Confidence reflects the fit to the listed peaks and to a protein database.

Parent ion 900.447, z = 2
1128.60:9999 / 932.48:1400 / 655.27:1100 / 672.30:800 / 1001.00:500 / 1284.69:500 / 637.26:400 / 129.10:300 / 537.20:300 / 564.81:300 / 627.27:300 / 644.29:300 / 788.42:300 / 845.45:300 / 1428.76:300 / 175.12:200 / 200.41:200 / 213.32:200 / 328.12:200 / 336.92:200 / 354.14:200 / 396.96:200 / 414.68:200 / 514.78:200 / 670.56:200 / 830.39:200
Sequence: ENQGSGVPVSGPNLSTTR
Estimated probability: 90%
Other candidates: none
Monoisotopic mass: 1798.8810 Da
Bond coverage: 7 of 17
Order taken from the database: E1-Q3, G4-S5, G6-V7, P8-V9, P12-T17
Matched peaks:
y1: 175.12
b3-H2O: 354.14
y11(2+): 564.81
b7-NH3: 655.27
b7: 672.30
y7: 788.42
y8: 845.45
y9: 932.48
y11: 1128.60
y13: 1284.69
y15: 1428.76

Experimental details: The sample was prepared from Mus musculus. The peptides result from digestion with trypsin. Tandem mass spectra were obtained on Q Exactive.